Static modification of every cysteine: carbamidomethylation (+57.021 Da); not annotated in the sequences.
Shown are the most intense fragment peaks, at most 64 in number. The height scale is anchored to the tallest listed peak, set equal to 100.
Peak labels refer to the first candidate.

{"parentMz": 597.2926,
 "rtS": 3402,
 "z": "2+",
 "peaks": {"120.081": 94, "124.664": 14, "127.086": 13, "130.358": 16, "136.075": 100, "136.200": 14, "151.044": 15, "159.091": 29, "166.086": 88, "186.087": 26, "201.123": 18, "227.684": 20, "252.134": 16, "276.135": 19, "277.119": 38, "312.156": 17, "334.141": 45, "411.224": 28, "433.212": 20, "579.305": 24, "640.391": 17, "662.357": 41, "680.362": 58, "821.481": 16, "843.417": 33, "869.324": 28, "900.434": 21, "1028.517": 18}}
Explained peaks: {"120.081": "imm. F", "136.075": "imm. Y", "166.086": "y1+", "186.087": "int(GQ)", "276.135": "y2-H2O+", "277.119": "y2-NH3+", "312.156": "int(PVD)", "334.141": "y3-NH3+", "411.224": "b4+", "579.305": "b6+", "662.357": "b7-H2O+", "680.362": "b7+", "843.417": "b8+", "900.434": "b9+", "1028.517": "b10+"}
Possible peptides:
1) VPVDPATYGQF (prob. 0.98)
Formula: C56H80N12O17 | Calculated monoisotopic mass: 1192.5764 Da | Bonds covered: 6 of 10 | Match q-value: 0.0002 | Observed mass: 1192.571 Da | Termini: one end was not made by the enzyme | Residues whose order the peaks leave open: V1-D4, P5-A6

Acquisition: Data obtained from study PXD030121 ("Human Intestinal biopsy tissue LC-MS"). The sample originates from Homo sapiens. Experimental condition: material: colon biopsy tissue; clinical group: severe ulcerative colitis; treatment: none (no infliximab history). The proteins underwent trypsin digestion. Instrument and fragmentation method: Orbitrap Exploris 480, HCD.